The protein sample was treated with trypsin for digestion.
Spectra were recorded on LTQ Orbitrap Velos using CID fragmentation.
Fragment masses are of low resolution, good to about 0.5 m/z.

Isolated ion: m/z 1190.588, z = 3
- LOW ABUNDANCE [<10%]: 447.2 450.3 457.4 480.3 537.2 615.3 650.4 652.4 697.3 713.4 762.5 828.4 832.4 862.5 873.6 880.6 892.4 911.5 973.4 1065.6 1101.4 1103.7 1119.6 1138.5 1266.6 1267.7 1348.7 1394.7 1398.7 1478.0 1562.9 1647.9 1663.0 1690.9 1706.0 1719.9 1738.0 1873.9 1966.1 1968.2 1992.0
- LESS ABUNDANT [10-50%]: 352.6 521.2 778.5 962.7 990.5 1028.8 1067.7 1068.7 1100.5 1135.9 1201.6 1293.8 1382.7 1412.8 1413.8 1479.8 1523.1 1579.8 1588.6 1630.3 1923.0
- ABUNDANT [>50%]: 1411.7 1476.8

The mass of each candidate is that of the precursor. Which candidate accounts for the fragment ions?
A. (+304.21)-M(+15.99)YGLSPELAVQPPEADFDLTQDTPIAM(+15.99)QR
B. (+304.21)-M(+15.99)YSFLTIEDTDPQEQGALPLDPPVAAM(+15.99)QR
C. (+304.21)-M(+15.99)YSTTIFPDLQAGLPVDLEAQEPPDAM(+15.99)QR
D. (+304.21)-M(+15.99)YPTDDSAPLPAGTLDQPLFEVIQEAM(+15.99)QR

D, i.e. (+304.21)-M(+15.99)YPTDDSAPLPAGTLDQPLFEVIQEAM(+15.99)QR. Count of matched b and y ions: 6 for A, 7 for B, 5 for C and 15 for D.

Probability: 99%
Peaks accounted for:
450.3	y3
521.2	y4
650.4	y5
778.5	y6
990.5	y8
1119.6	y9
1266.6	y10
1476.8	y12
1719.9	y14
615.3	b2
1201.6	b8
1411.7	b10
1579.8	b12
1738.0	b14
1966.1	b16
1394.7	b10-NH3
1267.7	y10 isotope
1412.8	b10 isotope
1478.0	y12 isotope